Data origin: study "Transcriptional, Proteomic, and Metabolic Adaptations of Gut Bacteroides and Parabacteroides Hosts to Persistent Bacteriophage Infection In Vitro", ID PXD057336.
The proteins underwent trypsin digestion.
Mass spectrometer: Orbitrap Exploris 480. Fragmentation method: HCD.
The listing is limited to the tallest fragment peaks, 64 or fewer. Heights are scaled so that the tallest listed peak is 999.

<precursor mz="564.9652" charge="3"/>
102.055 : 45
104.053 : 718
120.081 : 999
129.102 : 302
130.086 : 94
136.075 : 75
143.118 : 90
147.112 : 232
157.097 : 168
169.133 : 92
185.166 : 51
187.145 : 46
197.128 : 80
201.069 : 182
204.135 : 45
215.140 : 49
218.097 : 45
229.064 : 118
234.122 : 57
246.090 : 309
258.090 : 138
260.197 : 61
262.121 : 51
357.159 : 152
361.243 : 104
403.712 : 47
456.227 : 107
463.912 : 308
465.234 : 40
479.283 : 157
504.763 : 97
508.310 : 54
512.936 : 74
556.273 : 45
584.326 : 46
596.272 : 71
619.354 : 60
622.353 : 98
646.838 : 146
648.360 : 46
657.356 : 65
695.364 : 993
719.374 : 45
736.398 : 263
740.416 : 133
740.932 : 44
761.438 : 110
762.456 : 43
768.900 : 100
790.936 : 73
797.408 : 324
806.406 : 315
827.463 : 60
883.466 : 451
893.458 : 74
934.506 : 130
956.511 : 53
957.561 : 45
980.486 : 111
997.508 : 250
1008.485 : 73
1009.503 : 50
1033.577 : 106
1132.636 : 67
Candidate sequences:
- VGFPC(cam)VVKPLMSSSGK (very high, 99%)
PTMs: carbamidomethylation on C5
Theoretical neutral mass: 1691.8739 Da
Error: -0.1 ppm
Intensity explained: 59%
Backbone bonds with an ion: 12 of 15
Observed mass: 1691.874 Da
Labelled peaks: y(1) +K = 147.112; y(2) +G = 204.135; y(5) +SSS = 465.234; y(6) +M = 596.272; y(8) +PL = 806.406; y(8)++ = 403.712; y(9) +K = 934.506; y(10) +V = 1033.577; y(11) +V = 1132.636; y(12)++ +C(cam) = 646.838; y(13)++ +P = 695.364; y(13)+++ = 463.912; y(14)++ +F = 768.900; y(14)+++ = 512.936; y(15)++ +G = 797.408; b(2) +VG = 157.097; y(1)-NH3 = 130.086; a(2) = 129.102; PC(cam) internal = 258.090; PC(cam)V internal = 357.159; PC(cam)VV internal = 456.227; PC(cam)VVK internal = 584.326; immonium M = 104.053; immonium F = 120.081
Likely interfering peptide: MNFNNFTIK [z=2] - b(2) = 246.090; y(2) = 260.197; y(3) = 361.243; y(4) = 508.310; y(5) = 622.353; y(6) = 736.398; y(7) = 883.466; y(8) = 997.508